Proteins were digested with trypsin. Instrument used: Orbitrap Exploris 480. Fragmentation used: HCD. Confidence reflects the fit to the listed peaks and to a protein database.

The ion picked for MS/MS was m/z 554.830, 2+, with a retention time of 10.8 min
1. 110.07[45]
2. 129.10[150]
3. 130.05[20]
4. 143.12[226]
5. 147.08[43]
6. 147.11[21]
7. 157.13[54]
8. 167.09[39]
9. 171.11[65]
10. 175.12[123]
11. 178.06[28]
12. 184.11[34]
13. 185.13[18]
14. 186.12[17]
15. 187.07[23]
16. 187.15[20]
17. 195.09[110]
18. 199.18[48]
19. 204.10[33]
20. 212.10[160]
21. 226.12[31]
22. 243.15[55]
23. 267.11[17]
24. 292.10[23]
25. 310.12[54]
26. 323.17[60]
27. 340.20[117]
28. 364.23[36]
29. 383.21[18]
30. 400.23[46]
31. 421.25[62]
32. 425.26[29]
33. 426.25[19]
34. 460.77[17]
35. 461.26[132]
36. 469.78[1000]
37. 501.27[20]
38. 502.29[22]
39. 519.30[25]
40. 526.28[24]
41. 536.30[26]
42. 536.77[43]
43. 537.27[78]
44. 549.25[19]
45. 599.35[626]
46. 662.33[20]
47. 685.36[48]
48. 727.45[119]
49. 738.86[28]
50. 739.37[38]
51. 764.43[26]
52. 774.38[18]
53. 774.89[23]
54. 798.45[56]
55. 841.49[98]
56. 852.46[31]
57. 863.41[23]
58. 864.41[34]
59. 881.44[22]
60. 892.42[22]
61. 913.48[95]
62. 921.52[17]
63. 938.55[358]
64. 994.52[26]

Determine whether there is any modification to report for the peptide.
No reportable modification.

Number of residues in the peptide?
A total of 10 residues.

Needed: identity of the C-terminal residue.
Arginine (R)

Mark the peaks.
- y1+ +R, 175.12
- y5+, 599.35
- y6+ +K, 727.45
- y6++, 364.23
- y7+ +N, 841.49
- y7++, 421.25
- y8+ +P, 938.55
- y8++, 469.78
- b2+ +AV, 171.11
- y8-NH3+, 921.52
- y8-H2O++, 460.77
- y8-NH3++, 461.26
- a2+, 143.12
- PN-CO internal, 184.11
- PN internal, 212.10
- NK internal, 243.15
- PNK internal, 340.20

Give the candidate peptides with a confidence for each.
AVPNKPVIDR (very strong)

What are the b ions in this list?
b2.

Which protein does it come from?
FAD-dependent oxidoreductase (GFC01_14055, A0A6N7ITI2, Desulfofundulus thermobenzoicus), residues 279 to 288 (not unique: other genes encoding it, 1).

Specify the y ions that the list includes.
y1, y5, y6, y7 and y8.

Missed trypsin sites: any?
Zero.